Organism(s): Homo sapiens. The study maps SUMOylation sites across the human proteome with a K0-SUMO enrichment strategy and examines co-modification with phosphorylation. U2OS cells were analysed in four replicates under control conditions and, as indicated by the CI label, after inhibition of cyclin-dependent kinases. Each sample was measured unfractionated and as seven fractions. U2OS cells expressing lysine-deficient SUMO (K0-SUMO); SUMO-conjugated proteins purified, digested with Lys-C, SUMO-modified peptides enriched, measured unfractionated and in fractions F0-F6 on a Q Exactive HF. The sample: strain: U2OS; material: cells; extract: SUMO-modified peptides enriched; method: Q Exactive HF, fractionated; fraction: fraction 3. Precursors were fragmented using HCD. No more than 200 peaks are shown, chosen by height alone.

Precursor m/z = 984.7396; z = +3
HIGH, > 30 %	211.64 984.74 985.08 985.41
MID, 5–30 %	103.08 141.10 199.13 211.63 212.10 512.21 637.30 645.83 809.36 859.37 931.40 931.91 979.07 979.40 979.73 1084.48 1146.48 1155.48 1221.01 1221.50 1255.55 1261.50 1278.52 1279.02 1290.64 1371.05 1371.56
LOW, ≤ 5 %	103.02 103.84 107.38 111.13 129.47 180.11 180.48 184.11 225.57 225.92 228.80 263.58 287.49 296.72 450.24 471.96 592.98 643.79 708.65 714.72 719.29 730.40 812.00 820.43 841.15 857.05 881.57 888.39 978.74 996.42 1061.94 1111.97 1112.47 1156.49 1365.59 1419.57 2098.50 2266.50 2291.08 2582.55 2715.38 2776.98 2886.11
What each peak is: 637.30: y5, 809.36: y7 +GD, 1084.48: y9 +FQ, 1255.55: y11 +GN, 859.37: y15(2+), 931.40: y17(2+) +SG, 1111.97: y20(2+) +TME, 1155.48: y21(2+) +S, 1221.01: y22(2+) +M, 1278.52: y23(2+) +D, 1371.05: y25(2+) +GQ, 212.10: b2 +PN, 512.21: b5 +GQD, 1146.48: y21-H2O(2+), 1419.57: y26-NH3(2+), 184.11: a2, 978.74: p-H2O(3+), 979.07: p-NH3(3+), 984.74: p(3+), 931.91: y17(2+) iso1, 979.40: p-NH3(3+) iso1, 979.73: p-NH3(3+) iso2, 985.08: p(3+) iso1, 985.41: p(3+) iso2, 1112.47: y20(2+) iso1, 1221.50: y22(2+) iso1, 1279.02: y23(2+) iso1, 1371.56: y25(2+) iso1
Best match: PNGQDMSTMESGPNNHGNFQGDSNFNR, fairly confident
Theoretical neutral mass: 2951.1947 Da
Precursor error: +0.8 ppm
Cleavages seen: 11 of 26
Protein: Arginine/serine-rich protein PNISR (PNISR, Q8TF01)
Residues: 62-88
Taxon: Homo sapiens
Measured neutral mass: 2951.197 Da